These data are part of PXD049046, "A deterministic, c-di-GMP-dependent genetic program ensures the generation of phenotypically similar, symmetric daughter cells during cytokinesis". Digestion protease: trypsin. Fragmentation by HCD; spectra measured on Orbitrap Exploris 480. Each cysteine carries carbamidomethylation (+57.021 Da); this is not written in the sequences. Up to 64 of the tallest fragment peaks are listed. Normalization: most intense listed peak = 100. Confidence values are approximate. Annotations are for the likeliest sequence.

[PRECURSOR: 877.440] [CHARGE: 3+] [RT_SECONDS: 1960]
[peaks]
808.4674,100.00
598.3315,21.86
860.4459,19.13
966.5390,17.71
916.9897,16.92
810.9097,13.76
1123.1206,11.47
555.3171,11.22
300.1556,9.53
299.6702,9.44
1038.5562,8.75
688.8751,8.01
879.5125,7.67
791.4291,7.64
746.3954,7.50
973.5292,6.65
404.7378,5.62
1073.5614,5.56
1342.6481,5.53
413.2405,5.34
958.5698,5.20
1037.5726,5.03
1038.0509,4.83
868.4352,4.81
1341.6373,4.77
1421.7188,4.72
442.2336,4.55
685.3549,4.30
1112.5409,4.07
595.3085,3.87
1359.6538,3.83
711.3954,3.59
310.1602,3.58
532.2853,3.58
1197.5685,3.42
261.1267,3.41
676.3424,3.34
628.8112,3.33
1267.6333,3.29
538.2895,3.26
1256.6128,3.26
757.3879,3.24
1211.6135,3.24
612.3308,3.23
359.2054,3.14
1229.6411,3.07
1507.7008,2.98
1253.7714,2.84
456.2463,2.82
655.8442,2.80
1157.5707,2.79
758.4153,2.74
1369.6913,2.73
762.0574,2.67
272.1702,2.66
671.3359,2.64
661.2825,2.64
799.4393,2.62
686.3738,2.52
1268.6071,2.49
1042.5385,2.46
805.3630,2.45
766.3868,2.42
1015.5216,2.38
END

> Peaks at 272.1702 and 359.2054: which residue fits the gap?
The distance between the peaks is 87.0352, which fits the residue mass of serine (S), 87.0320.

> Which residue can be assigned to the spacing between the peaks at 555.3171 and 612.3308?
Gap 57.0137: glycine (G), residue mass 57.0215.

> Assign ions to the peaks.
272.1702 = y_2, 359.2054 = y_3, 598.3315 = y_6, 299.6702 = y_6++, 404.7378 = y_8++, 879.5125 = y_9, 966.5390 = y_10, 1037.5726 = y_11, 868.4352 = y_17++, 456.2463 = b_4, 555.3171 = b_5, 612.3308 = b_6, 808.4674 = b_8, 1042.5385 = b_10, 1157.5707 = b_11, 1359.6538 = b_13, 671.3359 = y_14-NH3++, 538.2895 = b_5-NH3, 595.3085 = b_6-NH3, 791.4291 = b_8-NH3, 1341.6373 = b_13-H2O, 442.2336 = LDNV internal, 661.2825 = PVSFDD internal, 1342.6481 = b_13-H2O iso1

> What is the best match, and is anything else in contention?
LLDNVGPVSFDDSFSASAPLPAASPR
How sure: confident

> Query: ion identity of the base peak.
m/z 808.4674 is identified as b_8, representing the first 8 residues (LLDNVGPV), charge 1+.

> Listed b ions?
b4, b5, b6, b8, b10, b11 and b13.

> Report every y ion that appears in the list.
y2, y3, y6, y8, y9, y10, y11 and y17.